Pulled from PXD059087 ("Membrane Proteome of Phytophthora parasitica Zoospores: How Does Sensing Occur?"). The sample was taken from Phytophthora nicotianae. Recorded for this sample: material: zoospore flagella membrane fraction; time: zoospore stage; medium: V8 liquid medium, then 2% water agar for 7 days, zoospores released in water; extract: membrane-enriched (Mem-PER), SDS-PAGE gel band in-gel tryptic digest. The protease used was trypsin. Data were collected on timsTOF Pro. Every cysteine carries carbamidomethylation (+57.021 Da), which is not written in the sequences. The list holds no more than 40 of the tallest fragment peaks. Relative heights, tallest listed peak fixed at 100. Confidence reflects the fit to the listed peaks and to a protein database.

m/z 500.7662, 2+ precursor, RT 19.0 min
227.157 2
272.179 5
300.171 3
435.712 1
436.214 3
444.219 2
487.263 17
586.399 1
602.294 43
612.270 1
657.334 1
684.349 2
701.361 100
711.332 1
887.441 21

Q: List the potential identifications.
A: LWVDTNPR
ID confidence: confident, 99%
Other candidates: none

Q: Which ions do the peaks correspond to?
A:
a2	272.179
b2	300.171
y7-NH3 2+	435.712
y7 2+	444.219
y4	487.263
y5	602.294
y6	701.361
y7	887.441

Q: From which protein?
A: ELMO domain-containing protein (L914_20071, W2MA77), residues 275 to 282 (shared; other genes: 2).

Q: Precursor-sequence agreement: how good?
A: Error +4.1 ppm vs. calculated m/z 500.7642.